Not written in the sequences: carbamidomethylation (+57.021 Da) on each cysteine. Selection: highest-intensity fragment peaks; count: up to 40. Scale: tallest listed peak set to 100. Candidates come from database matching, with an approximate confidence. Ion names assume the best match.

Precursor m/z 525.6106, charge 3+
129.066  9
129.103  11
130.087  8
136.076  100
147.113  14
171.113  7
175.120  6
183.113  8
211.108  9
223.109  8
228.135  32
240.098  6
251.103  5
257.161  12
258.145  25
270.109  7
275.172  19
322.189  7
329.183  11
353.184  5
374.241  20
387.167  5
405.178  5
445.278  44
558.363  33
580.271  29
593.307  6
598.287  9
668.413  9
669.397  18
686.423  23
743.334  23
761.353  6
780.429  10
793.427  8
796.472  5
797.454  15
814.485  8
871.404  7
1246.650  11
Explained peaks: 147.113 [y1 +K] | 275.172 [y2 +Q] | 374.241 [y3 +V] | 445.278 [y4 +A] | 558.363 [y5 +L] | 686.423 [y6 +Q] | 814.485 [y7 +Q] | 1246.650 [y11] | 228.135 [b2 +LN] | 329.183 [b3 +T] | 598.287 [b6 +PDG] | 761.353 [b7 +Y] | 129.103 [y1-H2O] | 130.087 [y1-NH3] | 257.161 [y2-H2O] | 258.145 [y2-NH3] | 669.397 [y6-NH3] | 797.454 [y7-NH3] | 211.108 [b2-NH3] | 580.271 [b6-H2O] | 743.334 [b7-H2O] | 871.404 [b8-H2O] | 171.113 [internal AV] | 270.109 [internal PDG] | 136.076 [imm(Y)]
Assignment: LNTPDGYQQLAVQK
P(correct): 0.99
Modified residues: none
Measured neutral mass: 1573.810 Da

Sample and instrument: The sample under study is from Enterobacter cloacae. The protease here was trypsin. Acquisition instrument: Q Exactive Plus. The software merged each recognised isotope cluster into one peak at charge 1.